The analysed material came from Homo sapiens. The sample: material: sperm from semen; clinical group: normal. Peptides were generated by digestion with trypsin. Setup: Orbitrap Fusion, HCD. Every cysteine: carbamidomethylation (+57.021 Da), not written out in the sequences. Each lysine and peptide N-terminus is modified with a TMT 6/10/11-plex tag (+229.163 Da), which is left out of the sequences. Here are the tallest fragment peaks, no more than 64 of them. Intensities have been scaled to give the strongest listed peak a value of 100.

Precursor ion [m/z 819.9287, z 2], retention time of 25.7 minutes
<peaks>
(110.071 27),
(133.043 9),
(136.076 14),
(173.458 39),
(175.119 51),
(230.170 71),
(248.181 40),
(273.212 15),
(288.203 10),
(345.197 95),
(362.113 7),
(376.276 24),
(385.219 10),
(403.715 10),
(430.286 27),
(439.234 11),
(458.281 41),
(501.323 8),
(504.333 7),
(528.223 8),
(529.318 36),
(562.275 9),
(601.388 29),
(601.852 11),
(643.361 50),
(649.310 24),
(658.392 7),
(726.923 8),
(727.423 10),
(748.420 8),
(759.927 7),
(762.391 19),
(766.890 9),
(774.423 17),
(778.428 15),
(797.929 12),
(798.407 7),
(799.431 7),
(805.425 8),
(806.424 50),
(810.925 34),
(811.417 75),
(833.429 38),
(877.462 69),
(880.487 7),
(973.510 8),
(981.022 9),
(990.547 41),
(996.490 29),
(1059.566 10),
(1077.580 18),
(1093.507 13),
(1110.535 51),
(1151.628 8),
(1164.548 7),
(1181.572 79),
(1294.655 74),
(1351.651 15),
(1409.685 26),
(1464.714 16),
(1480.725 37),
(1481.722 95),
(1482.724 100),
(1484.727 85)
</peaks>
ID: DIANYALSCNLR
Confidence: 99%
Elemental formula: C67[13C]4H116N19[15N]O22S
Matched intensity: 61%
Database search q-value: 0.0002
Stretches of unproven order: C9-N10
Matched peaks: {"175.119": "y1", "288.203": "y2", "562.275": "y4", "649.310": "y5", "762.391": "y6", "833.429": "y7", "996.490": "y8", "1110.535": "y9", "1181.572": "y10", "1294.655": "y11", "345.197": "b1", "458.281": "b2", "529.318": "b3", "643.361": "b4", "806.424": "b5", "877.462": "b6", "990.547": "b7", "1077.580": "b8", "1351.651": "b10", "385.219": "y3-NH3", "1093.507": "y9-NH3", "1164.548": "y10-NH3", "973.510": "b7-NH3", "1059.566": "b8-H2O", "430.286": "a2", "501.323": "a3", "778.428": "a5", "810.925": "parent-H2O++", "811.417": "parent-NH3++", "362.113": "internal SCN", "133.043": "imm C(cam)", "136.076": "imm Y", "230.170": "cleaved tag"}